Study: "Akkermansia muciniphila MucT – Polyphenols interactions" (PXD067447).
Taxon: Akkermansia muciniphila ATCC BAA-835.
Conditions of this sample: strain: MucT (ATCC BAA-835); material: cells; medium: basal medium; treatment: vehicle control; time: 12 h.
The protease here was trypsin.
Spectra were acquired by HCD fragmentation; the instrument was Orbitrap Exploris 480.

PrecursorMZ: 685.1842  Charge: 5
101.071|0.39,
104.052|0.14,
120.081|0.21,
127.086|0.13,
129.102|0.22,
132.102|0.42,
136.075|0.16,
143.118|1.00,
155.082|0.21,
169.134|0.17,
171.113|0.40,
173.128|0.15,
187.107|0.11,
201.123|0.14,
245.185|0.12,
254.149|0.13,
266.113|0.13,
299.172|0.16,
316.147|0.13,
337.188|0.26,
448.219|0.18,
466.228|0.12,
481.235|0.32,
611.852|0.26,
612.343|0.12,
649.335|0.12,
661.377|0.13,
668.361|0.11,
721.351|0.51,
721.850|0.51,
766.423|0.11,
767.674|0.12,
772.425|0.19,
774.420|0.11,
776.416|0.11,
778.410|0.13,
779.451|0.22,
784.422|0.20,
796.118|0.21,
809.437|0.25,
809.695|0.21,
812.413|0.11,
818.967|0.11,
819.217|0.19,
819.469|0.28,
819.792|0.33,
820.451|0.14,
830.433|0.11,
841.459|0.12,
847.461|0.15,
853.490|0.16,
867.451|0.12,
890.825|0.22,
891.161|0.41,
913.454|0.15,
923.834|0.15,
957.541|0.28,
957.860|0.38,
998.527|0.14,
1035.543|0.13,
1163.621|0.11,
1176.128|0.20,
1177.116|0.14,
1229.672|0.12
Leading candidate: AVQGPVTVDVAASYLQKHPNAKFLLDKGAASLL
Match confidence: good, 90%
Modified residues: none; Elemental formula: C156H253N41O45; Theoretical neutral mass: 3420.8769 Da; Precursor error: +2.2 ppm; Bond coverage: 10 of 32; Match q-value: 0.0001; Stretches of unproven order: A1-V2, G4-V6, A11-H18, P19-S31
Ions assigned: 143.12 = a2 | 132.10 = y1 | 891.16 = y25(3+) M+1 | 171.11 = b2 | 101.07 = Q immonium | 957.54 = y27(3+) | 819.47 = y23(3+) | 779.45 = y15(2+) | 890.83 = y25(3+) | 120.08 = F immonium | 136.08 = Y immonium | 299.17 = b3 | 923.83 = y26(3+) | 254.15 = int(GPV) | 245.19 = y2 | 867.45 = b9